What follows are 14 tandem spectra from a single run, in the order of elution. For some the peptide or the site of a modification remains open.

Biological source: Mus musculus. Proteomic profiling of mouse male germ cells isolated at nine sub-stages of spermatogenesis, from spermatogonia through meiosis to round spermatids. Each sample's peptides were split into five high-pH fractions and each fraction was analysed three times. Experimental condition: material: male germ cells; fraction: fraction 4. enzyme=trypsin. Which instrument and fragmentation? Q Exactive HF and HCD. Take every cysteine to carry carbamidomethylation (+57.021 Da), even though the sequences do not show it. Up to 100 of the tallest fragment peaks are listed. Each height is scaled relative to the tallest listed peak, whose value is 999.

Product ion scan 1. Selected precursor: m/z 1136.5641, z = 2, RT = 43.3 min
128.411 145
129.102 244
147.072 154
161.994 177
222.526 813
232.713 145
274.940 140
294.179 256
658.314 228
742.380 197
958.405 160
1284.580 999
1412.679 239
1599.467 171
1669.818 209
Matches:
1. LSSSQVSAVKPQTAGGDSNYFK isolated at M+1 0.60
2. none of these 0.40
Measured neutral mass: 2271.114 Da (M+1 peak)
Peak labels: y2 (294.179) | y5 (658.314) | y12 (1284.580) | y13 (1412.679) | y16 (1669.818) | y1-H2O (129.102) | b8-H2O (742.380)

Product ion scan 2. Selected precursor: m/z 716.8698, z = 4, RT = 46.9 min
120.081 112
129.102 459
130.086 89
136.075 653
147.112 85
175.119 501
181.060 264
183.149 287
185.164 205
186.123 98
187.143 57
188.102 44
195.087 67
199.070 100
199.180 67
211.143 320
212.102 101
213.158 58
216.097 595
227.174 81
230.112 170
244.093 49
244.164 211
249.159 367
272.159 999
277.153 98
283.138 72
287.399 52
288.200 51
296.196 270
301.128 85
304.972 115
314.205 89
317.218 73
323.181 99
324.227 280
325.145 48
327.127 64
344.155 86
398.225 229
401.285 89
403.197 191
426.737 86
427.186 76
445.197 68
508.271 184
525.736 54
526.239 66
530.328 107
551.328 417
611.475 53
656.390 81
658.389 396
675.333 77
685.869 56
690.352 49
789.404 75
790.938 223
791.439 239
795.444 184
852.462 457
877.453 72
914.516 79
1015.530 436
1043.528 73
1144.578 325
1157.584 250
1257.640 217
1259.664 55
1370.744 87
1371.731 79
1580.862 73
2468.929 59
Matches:
1. SQQTYHSQHGKPLLLEYGHQELLR isolated at M+2 0.99
Measured neutral mass: 2863.450 Da (M+2 peak)
Peak labels: y1 (175.119) | y2 (288.200) | y3 (401.285) | y4 (530.328) | y5 (658.389) | y6 (795.444) | y6(2+) (398.225) | y7 (852.462) | y7(2+) (426.737) | y8 (1015.530) | y8(2+) (508.271) | y9 (1144.578) | y10 (1257.640) | y11 (1370.744) | y11(2+) (685.869) | y13 (1580.862) | y13(2+) (790.938) | b2 (216.097) | b3 (344.155) | b4 (445.197) | b2-NH3 (199.070) | b3-NH3 (327.127) | b4-H2O (427.186) | a2 (188.102) | int(PL-CO) (183.149) | int(GK) (186.123) | int(HG) (195.087) | int(LL-CO) (199.180) | int(PL) (211.143) | int(QT-H2O) (212.102) | int(LL) (227.174) | int(QT) (230.112) | int(YH) (301.128) | int(HGK) (323.181) | int(PLL) (324.227) | Y immonium (136.075) | y13(2+) isotope (791.439)

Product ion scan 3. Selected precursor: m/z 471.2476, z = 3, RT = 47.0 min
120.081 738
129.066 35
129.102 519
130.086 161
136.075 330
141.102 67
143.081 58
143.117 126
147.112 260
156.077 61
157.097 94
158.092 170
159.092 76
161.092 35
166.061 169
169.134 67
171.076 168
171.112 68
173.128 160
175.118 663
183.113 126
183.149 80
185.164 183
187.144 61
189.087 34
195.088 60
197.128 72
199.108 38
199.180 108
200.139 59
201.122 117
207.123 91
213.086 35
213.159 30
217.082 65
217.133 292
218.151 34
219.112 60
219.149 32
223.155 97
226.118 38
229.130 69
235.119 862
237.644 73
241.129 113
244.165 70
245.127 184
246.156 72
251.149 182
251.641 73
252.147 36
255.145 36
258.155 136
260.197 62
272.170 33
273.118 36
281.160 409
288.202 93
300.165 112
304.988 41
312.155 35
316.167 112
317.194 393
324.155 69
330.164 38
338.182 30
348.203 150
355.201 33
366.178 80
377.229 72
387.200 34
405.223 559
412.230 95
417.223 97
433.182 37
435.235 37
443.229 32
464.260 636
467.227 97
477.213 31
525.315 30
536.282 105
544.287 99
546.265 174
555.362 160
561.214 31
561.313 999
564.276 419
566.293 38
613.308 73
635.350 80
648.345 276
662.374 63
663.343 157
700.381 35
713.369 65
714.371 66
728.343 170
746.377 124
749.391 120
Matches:
1. PHLSEVTSPFAAR 0.99
Mass error: -3.2 ppm | Measured neutral mass: 1410.721 Da
Peak labels: y1 (175.118) | y2 (246.156) | y3 (317.194) | y4 (464.260) | y5 (561.313) | y5(2+) (281.160) | y6 (648.345) | y7 (749.391) | b2 (235.119) | b3 (348.203) | b4 (435.235) | b5 (564.276) | b6 (663.343) | y1-NH3 (158.092) | y2-NH3 (229.130) | y3-NH3 (300.165) | y5-NH3 (544.287) | y6-NH3(2+) (316.167) | b4-H2O (417.223) | b5-H2O (546.265) | b7-H2O (746.377) | a2 (207.123) | a5 (536.282) | a6 (635.350) | int(AA) (143.081) | int(TS-CO) (161.092) | int(TS-H2O) (171.076) | int(LS-CO) (173.128) | int(LS-H2O) (183.113) | int(TS) (189.087) | int(LS) (201.122) | int(SE) (217.082) | int(PF-CO) (217.133) | int(FA) (219.112) | int(HL-CO) (223.155) | int(PF) (245.127) | int(HL) (251.149) | int(LSE-H2O) (312.155) | int(LSE) (330.164) | int(HLS) (338.182) | int(PFAA) (387.200) | int(HLSE) (467.227) | F immonium (120.081)

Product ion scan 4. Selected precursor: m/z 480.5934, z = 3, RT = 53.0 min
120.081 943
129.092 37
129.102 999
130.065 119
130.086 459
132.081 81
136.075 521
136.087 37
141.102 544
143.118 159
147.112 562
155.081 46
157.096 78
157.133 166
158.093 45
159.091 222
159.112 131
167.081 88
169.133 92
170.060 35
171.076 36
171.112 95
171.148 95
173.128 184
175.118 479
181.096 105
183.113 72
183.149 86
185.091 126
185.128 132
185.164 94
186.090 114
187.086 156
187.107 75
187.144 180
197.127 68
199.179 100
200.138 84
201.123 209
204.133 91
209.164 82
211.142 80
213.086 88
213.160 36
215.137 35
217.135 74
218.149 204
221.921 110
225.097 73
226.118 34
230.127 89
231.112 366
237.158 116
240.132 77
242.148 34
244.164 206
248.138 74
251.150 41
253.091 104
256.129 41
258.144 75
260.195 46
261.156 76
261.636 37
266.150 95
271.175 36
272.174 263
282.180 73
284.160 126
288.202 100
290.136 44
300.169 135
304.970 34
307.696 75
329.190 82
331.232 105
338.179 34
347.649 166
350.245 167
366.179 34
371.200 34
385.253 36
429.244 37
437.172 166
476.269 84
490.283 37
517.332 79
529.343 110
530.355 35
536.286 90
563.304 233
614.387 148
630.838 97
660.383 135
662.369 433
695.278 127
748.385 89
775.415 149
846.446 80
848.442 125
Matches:
1. QFPSHDLPSVLAK isolated at M+1 0.99
Measured neutral mass: 1438.758 Da (M+1 peak)
Peak labels: y1 (147.112) | y2 (218.149) | y3 (331.232) | y5 (517.332) | y6 (614.387) | y6(2+) (307.696) | y9(2+) (490.283) | y1-H2O (129.102) | y1-NH3 (130.086) | y2-H2O (200.138) | y2-NH3 (201.123) | b5-H2O(2+) (290.136) | b6-NH3 (695.278) | b6-H2O(2+) (347.649) | a2 (248.138) | int(PSV-H2O) (266.150) | int(PSV) (284.160) | F immonium (120.081)

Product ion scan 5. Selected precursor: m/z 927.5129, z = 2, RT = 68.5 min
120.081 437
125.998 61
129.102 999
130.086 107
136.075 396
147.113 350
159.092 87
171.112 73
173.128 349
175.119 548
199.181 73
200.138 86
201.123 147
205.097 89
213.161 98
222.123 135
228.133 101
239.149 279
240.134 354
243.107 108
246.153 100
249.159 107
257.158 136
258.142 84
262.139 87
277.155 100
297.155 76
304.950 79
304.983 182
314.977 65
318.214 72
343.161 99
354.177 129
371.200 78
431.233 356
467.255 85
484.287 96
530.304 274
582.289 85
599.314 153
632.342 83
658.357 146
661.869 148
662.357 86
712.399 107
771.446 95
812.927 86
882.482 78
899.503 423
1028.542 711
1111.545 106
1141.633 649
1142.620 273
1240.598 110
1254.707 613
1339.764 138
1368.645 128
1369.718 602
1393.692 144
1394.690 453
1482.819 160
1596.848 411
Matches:
1. KQNLDLLEQLQVANAR isolated at M+1 0.99
Measured neutral mass: 1853.011 Da (M+1 peak)
Peak labels: y1 (175.119) | y2 (246.153) | y4 (431.233) | y5 (530.304) | y6 (658.357) | y7 (771.446) | y8 (899.503) | y9 (1028.542) | y10 (1141.633) | y11 (1254.707) | y12 (1369.718) | y13 (1482.819) | y14 (1596.848) | b2 (257.158) | b3 (371.200) | b4 (484.287) | b5 (599.314) | b6 (712.399) | b11(2+) (662.357) | y8-NH3 (882.482) | b2-H2O (239.149) | b2-NH3 (240.134) | b3-NH3 (354.177) | b4-NH3 (467.255) | b5-NH3 (582.289) | int(VA) (171.112) | int(NL-CO) (200.138) | int(NL) (228.133) | int(QN) (243.107) | int(NLD) (343.161)

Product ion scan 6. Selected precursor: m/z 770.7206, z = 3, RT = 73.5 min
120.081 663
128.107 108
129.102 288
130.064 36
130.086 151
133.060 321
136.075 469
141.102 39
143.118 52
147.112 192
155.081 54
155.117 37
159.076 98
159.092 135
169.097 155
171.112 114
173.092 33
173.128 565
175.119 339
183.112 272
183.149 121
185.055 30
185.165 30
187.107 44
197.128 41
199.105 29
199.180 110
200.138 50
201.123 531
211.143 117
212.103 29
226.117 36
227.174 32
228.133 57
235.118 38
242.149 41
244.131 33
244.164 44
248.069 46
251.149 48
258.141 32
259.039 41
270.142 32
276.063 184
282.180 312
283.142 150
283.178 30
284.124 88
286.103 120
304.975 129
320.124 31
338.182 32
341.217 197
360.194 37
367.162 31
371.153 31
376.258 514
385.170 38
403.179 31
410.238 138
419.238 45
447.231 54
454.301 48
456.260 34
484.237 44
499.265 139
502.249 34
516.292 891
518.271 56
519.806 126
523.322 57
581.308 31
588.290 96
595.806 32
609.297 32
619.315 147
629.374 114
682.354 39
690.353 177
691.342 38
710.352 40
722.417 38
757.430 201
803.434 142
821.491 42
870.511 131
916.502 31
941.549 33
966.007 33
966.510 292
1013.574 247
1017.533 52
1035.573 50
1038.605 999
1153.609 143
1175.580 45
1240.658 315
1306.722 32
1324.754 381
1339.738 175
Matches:
1. DCTN[Deamidated]GVSLHPTLPLLATASGQR isolated at M+1 0.85
2. none of these 0.15
Measured neutral mass: 2309.140 Da (M+1 peak)
Peak labels: y1 (175.119) | y3 (360.194) | y4 (447.231) | y5 (518.271) | y6 (619.315) | y7 (690.353) | y8 (803.434) | y10 (1013.574) | y13 (1324.754) | b2 (276.063) | a2 (248.069)

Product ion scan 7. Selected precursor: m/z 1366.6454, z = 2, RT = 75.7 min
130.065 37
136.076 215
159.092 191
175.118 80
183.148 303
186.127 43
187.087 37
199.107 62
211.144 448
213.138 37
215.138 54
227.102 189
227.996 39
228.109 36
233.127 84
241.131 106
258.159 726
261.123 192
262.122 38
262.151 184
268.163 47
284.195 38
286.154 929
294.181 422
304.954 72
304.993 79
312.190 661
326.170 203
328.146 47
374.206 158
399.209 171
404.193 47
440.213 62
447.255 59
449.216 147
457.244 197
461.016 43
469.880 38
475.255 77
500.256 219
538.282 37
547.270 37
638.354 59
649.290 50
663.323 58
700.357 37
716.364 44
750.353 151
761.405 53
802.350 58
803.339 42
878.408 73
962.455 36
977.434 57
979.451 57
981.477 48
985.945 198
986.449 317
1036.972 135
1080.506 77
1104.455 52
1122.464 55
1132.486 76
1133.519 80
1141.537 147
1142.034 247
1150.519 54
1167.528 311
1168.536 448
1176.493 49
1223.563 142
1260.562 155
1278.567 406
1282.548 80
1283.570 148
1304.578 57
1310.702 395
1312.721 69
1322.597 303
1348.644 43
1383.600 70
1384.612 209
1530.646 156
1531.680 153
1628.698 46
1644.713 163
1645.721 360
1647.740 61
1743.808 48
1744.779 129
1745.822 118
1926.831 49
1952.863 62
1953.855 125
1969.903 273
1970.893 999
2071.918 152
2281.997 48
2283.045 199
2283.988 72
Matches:
1. WVYPLTPEVN[Deamidated]FTDSTTQSYTHSR isolated at M+2 0.85
2. none of these 0.15
Measured neutral mass: 2731.276 Da (M+2 peak)
Peak labels: y1 (175.118) | y2 (262.151) | y3 (399.209) | y4 (500.256) | y5 (663.323) | y6 (750.353) | y7 (878.408) | y8 (979.451) | y9 (1080.506) | y10 (1167.528) | y11 (1282.548) | y12 (1383.600) | y14 (1645.721) | y15 (1744.779) | y17 (1970.893) | y17(2+) (985.945) | y18 (2071.918) | y20(2+) (1141.537) | b2 (286.154) | b3 (449.216) | b22(2+) (1278.567) | y10-NH3 (1150.519) | y14-NH3 (1628.698) | y17-H2O (1952.863) | y17-NH3 (1953.855) | y17-NH3(2+) (977.434) | a2 (258.159) | int(PL-CO) (183.148) | int(TP) (199.107) | int(PL) (211.144) | int(LT) (215.138) | int(PE) (227.102) | int(YP-CO) (233.127) | int(YP) (261.123) | int(PLT-H2O) (294.181) | int(PLT) (312.190) | int(PEV) (326.170) | int(YPL) (374.206) | int(YPLT) (475.255) | Y immonium (136.076) | W immonium (159.092) | y17(2+) isotope (986.449) | y20(2+) isotope (1142.034) | y10 isotope (1168.536) | y12 isotope (1384.612)

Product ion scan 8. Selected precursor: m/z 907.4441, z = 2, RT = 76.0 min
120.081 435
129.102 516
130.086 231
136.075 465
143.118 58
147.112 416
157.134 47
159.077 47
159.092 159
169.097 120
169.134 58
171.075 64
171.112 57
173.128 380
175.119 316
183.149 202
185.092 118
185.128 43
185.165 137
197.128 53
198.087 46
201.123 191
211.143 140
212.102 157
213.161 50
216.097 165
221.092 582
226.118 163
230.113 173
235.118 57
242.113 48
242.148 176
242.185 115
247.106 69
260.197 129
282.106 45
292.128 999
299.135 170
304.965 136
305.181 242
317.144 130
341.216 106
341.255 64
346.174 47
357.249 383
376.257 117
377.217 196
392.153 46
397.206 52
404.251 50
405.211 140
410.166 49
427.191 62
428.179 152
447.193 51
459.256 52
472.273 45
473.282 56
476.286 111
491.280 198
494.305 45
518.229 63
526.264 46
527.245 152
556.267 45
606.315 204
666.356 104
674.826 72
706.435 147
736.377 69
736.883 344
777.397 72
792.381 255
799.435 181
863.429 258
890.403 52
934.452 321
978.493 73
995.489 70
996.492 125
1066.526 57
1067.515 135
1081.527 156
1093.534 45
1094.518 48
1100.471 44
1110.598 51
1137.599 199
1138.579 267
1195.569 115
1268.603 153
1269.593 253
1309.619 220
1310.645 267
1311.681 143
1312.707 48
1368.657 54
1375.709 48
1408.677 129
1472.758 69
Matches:
1. YGALVNNFAAWDSVSAK isolated at M+1 0.99
Measured neutral mass: 1812.874 Da (M+1 peak)
Peak labels: y1 (147.112) | y3 (305.181) | y4 (404.251) | y5 (491.280) | y7 (792.381) | y8 (863.429) | y9 (934.452) | y10 (1081.527) | y11 (1195.569) | y12 (1309.619) | y13 (1408.677) | b2 (221.092) | b3 (292.128) | b4 (405.211) | y1-H2O (129.102) | y1-NH3 (130.086) | y2-NH3 (201.123) | a4 (377.217) | int(GAL) (242.148) | int(GALV) (341.216) | F immonium (120.081) | Y immonium (136.075) | W immonium (159.092)

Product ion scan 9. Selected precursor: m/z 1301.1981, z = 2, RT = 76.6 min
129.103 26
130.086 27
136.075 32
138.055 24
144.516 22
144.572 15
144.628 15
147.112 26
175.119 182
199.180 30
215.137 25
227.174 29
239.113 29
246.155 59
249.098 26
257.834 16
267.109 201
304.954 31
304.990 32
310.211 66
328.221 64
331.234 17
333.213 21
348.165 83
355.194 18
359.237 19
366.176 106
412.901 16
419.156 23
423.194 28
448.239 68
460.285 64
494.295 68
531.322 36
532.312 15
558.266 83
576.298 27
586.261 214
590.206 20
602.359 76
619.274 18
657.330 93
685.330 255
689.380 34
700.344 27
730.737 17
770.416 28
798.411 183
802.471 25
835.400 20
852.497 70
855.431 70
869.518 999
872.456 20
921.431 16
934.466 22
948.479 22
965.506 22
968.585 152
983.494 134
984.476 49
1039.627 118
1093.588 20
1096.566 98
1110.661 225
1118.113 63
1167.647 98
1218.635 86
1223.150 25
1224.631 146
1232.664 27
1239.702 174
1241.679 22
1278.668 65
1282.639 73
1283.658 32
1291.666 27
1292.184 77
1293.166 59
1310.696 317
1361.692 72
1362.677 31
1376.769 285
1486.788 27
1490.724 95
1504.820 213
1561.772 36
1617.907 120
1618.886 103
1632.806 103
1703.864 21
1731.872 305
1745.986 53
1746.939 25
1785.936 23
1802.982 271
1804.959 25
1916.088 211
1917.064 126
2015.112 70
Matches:
1. HEVGYVLGQLQHEAAVPGLAATLAR isolated at M+1 0.99
Measured neutral mass: 2600.382 Da (M+1 peak)
Peak labels: y1 (175.119) | y2 (246.155) | y3 (359.237) | y4 (460.285) | y5 (531.322) | y6 (602.359) | y9 (869.518) | y10 (968.585) | y11 (1039.627) | y12 (1110.661) | y13 (1239.702) | y14 (1376.769) | y15 (1504.820) | y16 (1617.907) | y18 (1802.982) | y19 (1916.088) | y20 (2015.112) | y22(2+) (1118.113) | y23(2+) (1167.647) | b2 (267.109) | b3 (366.176) | b4 (423.194) | b5 (586.261) | b6 (685.330) | b7 (798.411) | b8 (855.431) | b9 (983.494) | b10 (1096.566) | b11 (1224.631) | b12 (1361.692) | b13 (1490.724) | b14 (1561.772) | b15 (1632.806) | b16 (1731.872) | y9-NH3 (852.497) | y18-NH3 (1785.936) | y24-H2O(2+) (1223.150) | b2-H2O (249.098) | b3-H2O (348.165) | b18-H2O(2+) (934.466) | a2 (239.113) | a5 (558.266) | a6 (657.330) | a7 (770.416) | prec-NH3(2+) (1292.184) | int(TL) (215.137) | Y immonium (136.075)

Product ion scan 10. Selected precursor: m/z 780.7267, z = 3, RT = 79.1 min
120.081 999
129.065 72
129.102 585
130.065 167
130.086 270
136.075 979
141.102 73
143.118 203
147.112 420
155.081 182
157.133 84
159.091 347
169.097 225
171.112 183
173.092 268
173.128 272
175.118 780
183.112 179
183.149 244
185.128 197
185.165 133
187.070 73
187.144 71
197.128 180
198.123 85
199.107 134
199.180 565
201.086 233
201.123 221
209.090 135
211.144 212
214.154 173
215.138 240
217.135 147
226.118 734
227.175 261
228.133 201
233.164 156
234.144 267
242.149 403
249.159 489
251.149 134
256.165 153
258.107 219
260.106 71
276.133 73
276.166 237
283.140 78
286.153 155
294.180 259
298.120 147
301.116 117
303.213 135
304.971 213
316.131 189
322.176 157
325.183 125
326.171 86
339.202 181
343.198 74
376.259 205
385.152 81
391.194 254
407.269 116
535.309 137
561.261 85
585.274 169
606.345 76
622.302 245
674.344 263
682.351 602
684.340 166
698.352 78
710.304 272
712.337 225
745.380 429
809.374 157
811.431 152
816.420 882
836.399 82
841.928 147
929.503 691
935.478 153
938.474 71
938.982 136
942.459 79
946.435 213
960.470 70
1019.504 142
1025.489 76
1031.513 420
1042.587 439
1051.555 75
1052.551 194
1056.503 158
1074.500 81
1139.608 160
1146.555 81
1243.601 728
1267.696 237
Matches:
1. EPILQSPMSLPSLHVFGDTDR isolated at M+1 0.90
Measured neutral mass: 2339.158 Da (M+1 peak)
Peak labels: y1 (175.118) | y3 (391.194) | y6 (710.304) | y7 (809.374) | y8 (946.435) | y10 (1146.555) | y11 (1243.601) | y11(2+) (622.302) | y15(2+) (836.399) | b2-H2O (209.090) | b3-H2O (322.176) | b20-NH3(2+) (1074.500) | a2 (199.107) | F immonium (120.081)

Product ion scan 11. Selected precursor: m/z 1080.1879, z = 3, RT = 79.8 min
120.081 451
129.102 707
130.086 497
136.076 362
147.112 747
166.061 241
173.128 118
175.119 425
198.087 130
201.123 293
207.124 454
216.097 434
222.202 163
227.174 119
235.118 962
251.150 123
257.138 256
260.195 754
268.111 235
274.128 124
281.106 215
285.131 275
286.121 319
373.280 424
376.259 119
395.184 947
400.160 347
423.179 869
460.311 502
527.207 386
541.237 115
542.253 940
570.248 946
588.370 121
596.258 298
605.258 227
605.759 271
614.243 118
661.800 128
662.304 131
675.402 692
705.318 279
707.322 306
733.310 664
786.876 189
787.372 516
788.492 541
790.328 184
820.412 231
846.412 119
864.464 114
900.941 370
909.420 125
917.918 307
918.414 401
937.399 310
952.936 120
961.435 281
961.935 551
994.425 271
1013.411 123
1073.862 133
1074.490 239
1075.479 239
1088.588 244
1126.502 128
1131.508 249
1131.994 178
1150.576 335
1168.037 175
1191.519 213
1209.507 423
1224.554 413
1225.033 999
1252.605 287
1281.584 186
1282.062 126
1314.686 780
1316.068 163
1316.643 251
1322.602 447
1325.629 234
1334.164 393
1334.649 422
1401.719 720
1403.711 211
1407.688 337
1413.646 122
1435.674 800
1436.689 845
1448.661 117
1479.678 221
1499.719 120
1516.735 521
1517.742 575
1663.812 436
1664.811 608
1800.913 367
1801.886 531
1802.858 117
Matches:
1. MGPHFYGFGSQLLHFDSPENADISQSLLK isolated at M+3 0.99
Measured neutral mass: 3237.542 Da (M+3 peak)
Peak labels: y1 (147.112) | y2 (260.195) | y3 (373.280) | y4 (460.311) | y5 (588.370) | y6 (675.402) | y7 (788.492) | y10 (1088.588) | y12 (1314.686) | y13 (1401.719) | y14 (1516.735) | y15 (1663.812) | y16(2+) (900.941) | b3 (286.121) | b4 (423.179) | b5 (570.248) | b6 (733.310) | b7 (790.328) | b8 (937.399) | b9 (994.425) | b10(2+) (541.237) | b11 (1209.507) | b11(2+) (605.258) | b12 (1322.602) | b12(2+) (661.800) | b13 (1435.674) | b14(2+) (786.876) | b16(2+) (917.918) | b17(2+) (961.435) | b19(2+) (1074.490) | b20(2+) (1131.508) | y1-H2O (129.102) | y1-NH3 (130.086) | y14-NH3 (1499.719) | b3-H2O (268.111) | b11-H2O(2+) (596.258) | b24-NH3(2+) (1316.068) | b27-H2O(2+) (1479.678) | a4 (395.184) | a5 (542.253) | a6 (705.318) | a13 (1407.688) | int(IS-CO) (173.128) | int(SQ-H2O) (198.087) | int(IS) (201.123) | int(PH-CO) (207.124) | int(SQ) (216.097) | int(LL) (227.174) | int(PH) (235.118) | int(LH) (251.150) | int(HF-CO) (257.138) | int(HF) (285.131) | int(HFD) (400.160) | int(PENAD) (527.207) | F immonium (120.081) | Y immonium (136.076) | b11(2+) isotope (605.759) | b12(2+) isotope (662.304) | b14(2+) isotope (787.372) | b16(2+) isotope (918.414) | b17(2+) isotope (961.935) | b13 isotope (1436.689) | y14 isotope (1517.742) | y15 isotope (1664.811)

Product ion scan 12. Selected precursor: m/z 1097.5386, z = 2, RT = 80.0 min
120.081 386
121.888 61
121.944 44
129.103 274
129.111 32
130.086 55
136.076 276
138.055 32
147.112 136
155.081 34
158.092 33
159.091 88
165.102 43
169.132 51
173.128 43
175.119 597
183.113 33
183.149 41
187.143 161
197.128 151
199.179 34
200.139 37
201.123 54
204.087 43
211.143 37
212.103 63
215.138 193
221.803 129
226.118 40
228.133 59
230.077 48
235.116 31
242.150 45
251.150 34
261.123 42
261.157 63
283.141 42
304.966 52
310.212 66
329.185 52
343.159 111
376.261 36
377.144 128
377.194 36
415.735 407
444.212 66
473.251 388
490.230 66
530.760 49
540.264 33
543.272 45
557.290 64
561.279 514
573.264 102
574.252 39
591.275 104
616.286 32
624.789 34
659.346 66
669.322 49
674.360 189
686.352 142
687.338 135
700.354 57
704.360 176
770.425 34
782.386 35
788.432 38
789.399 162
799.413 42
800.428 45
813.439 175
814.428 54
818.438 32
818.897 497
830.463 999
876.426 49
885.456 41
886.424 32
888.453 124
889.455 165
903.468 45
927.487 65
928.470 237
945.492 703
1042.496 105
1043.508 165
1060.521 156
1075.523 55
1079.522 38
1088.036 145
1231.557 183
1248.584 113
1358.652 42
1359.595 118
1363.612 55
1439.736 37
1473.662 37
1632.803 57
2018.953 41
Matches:
1. ITLNDFLQGMN[Deamidated]DIRPSAMR isolated at M+1 0.90
Measured neutral mass: 2193.063 Da (M+1 peak)
Peak labels: y1 (175.119) | y3 (377.194) | y5 (561.279) | y7 (830.463) | y9 (1060.521) | y9(2+) (530.760) | y11(2+) (624.789) | y14(2+) (818.897) | b2 (215.138) | b5 (557.290) | b6 (704.360) | b8 (945.492) | b11 (1248.584) | b12 (1363.612) | b14 (1632.803) | b18 (2018.953) | y1-NH3 (158.092) | y5-H2O (543.272) | y6-NH3 (700.354) | y7-NH3 (813.439) | y9-H2O (1042.496) | y11-NH3(2+) (616.286) | y12-NH3 (1359.595) | b2-H2O (197.128) | b3-H2O (310.212) | b5-NH3 (540.264) | b6-H2O (686.352) | b6-NH3 (687.338) | b8-H2O (927.487) | b8-NH3 (928.470) | b11-NH3 (1231.557) | a2 (187.143) | prec-H2O(2+) (1088.036) | int(LN-CO) (200.139) | int(LN) (228.133) | int(ND) (230.077) | int(LQ) (242.150) | int(FL) (261.157) | int(LND) (343.159) | int(NDF) (377.144) | int(LNDF) (490.230) | F immonium (120.081) | y9-H2O isotope (1043.508)

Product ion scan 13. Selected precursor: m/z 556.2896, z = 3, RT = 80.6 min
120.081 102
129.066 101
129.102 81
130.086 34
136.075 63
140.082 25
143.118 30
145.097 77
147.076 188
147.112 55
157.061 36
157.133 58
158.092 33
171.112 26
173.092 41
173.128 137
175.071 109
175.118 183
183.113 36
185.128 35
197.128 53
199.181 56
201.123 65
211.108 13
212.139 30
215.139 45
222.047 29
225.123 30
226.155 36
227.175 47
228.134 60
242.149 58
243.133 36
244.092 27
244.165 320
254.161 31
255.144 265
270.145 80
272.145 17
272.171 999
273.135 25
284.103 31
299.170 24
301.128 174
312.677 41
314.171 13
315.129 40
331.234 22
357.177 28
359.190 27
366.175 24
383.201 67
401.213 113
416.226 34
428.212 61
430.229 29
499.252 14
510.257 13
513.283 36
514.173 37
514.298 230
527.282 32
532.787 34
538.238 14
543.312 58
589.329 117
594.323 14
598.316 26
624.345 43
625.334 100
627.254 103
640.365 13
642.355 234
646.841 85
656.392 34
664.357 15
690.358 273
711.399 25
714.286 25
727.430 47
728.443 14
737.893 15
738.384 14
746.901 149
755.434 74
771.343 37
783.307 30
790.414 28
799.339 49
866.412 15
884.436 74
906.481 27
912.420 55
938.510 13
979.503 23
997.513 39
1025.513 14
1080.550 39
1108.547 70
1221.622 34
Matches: no peptide assigned
Measured neutral mass: 1665.847 Da

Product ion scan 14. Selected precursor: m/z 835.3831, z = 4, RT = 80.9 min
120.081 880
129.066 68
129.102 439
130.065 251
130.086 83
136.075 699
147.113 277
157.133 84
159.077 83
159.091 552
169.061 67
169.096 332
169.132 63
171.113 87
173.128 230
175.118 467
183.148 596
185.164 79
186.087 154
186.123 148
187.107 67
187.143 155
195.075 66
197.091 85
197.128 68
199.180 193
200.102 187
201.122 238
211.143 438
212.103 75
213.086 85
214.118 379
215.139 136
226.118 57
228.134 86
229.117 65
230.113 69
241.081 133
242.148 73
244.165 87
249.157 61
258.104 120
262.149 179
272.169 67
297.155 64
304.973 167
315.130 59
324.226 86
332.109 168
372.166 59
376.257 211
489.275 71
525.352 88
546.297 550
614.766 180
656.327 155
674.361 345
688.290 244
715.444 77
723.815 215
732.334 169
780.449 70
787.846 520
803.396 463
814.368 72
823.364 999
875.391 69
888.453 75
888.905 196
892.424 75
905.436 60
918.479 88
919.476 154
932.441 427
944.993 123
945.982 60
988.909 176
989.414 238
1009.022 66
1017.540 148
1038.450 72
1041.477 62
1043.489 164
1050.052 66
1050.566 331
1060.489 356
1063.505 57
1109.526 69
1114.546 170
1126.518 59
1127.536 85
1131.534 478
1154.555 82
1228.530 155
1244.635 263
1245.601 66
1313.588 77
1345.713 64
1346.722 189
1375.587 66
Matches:
1. MVCHGEHTYLFAQAMMSVLAQEEQGGSAVR isolated at M+1 0.90
Measured neutral mass: 3337.503 Da (M+1 peak)
Peak labels: y1 (175.118) | y5 (489.275) | y6 (546.297) | y7 (674.361) | y8 (803.396) | y9 (932.441) | y10 (1060.489) | y11 (1131.534) | b10 (1228.530) | b10(2+) (614.766) | b11 (1375.587) | b11(2+) (688.290) | b12(2+) (723.815) | b13(2+) (787.846) | b14(2+) (823.364) | b17-H2O(2+) (988.909) | b17-NH3(2+) (989.414) | b18-H2O(2+) (1038.450) | int(SA) (159.077) | int(SV-H2O) (169.096) | int(AV) (171.113) | int(QG) (186.087) | int(SV) (187.107) | int(AQ) (200.102) | int(EQG) (315.130) | F immonium (120.081) | Y immonium (136.075)